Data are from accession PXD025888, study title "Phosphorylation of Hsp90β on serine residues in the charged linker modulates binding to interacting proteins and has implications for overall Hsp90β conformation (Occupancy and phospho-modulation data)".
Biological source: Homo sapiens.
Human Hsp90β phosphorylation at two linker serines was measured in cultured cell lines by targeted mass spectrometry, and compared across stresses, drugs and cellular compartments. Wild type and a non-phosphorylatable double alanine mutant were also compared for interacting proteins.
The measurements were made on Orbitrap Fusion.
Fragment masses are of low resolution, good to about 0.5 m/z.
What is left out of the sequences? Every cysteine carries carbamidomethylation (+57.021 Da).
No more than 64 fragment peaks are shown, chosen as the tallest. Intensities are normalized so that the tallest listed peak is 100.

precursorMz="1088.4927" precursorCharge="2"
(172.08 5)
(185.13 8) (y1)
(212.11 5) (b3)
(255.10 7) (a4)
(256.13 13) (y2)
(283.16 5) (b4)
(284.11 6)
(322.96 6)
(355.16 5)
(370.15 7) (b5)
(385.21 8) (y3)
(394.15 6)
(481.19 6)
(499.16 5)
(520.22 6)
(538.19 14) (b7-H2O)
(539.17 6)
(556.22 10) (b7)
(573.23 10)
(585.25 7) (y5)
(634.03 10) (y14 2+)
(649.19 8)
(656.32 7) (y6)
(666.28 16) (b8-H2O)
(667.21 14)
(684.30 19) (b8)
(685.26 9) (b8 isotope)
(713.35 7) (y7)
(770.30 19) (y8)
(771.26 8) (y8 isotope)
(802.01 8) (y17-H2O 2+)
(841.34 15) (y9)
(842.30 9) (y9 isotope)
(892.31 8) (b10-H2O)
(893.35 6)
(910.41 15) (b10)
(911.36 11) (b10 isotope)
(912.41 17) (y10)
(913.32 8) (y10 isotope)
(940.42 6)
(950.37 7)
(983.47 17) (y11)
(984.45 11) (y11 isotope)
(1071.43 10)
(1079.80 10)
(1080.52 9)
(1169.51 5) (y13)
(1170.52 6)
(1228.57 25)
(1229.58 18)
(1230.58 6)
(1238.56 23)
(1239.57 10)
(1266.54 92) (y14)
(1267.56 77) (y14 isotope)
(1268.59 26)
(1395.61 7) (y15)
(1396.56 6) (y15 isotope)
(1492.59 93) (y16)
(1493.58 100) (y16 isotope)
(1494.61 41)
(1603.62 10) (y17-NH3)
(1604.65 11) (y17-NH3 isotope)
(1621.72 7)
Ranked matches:
  GPGASGEQPEPGEAAAGGAAEEAR[Label:13C(6)15N(4)]	99%
Modifications: a heavy SILAC label on R24
Calculated mass: 2174.9704 Da
Taxon: Homo sapiens
Neutral mass: 2174.971 Da